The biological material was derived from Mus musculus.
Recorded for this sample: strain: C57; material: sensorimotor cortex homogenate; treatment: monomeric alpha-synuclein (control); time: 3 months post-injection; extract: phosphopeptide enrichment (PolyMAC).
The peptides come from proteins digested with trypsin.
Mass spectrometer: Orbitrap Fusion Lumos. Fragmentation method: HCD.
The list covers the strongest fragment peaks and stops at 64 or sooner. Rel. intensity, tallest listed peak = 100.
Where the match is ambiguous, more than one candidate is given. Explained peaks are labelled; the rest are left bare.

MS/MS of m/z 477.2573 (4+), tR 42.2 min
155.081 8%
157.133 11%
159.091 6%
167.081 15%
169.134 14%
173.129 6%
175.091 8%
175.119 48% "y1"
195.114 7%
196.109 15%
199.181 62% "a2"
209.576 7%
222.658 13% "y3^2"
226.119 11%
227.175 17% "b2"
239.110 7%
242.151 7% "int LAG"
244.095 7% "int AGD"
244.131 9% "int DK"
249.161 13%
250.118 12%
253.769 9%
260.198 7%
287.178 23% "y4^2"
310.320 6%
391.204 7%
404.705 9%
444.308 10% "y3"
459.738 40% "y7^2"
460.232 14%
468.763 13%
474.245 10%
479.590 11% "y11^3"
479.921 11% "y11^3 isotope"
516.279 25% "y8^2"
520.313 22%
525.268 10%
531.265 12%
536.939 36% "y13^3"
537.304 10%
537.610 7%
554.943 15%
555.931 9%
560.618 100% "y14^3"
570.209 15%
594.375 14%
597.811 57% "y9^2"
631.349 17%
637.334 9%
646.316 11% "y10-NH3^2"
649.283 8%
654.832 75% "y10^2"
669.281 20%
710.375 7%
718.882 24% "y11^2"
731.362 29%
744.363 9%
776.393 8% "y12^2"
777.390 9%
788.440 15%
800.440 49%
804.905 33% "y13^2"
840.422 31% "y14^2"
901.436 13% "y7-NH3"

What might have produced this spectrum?
ILAGDKNYITEDELRR (confidence 99%)

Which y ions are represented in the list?
y1, y3, y4, y7, y8, y9, y10, y11, y12, y13 and y14.